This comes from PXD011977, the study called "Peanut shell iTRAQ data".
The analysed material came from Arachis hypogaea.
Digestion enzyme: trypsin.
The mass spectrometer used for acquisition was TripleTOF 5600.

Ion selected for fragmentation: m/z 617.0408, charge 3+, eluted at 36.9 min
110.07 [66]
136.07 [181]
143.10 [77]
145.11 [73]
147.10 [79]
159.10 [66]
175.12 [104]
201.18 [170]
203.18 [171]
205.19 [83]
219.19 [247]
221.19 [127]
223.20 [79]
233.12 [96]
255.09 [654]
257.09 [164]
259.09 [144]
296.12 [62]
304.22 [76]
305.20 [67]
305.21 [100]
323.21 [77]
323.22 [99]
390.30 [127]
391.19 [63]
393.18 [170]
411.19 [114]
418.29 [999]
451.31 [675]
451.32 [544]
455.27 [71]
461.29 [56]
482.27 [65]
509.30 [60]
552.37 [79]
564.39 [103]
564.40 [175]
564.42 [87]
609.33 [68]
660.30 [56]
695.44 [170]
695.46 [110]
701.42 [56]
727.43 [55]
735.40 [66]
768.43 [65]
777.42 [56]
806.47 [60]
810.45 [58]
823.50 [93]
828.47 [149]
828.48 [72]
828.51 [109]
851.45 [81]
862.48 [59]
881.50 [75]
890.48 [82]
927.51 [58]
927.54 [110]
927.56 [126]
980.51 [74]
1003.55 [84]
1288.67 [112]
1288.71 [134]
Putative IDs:
  (+304.21)-LPPDTVVQMLK(+304.21) (confidence 0.99)
Chemical formula: C70[13C]14H145N19[15N]2O22S
Error: +0.1 ppm
Share of listed intensity explained: 29%
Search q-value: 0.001
Peak assignments: 305.21 whole tag; 390.30 a1; 418.29 b1; 451.32 y1; 564.40 y2; 695.44 y3; 727.43 b4; 806.47 y4-NH3; 823.50 y4; 828.48 b5; 927.54 b6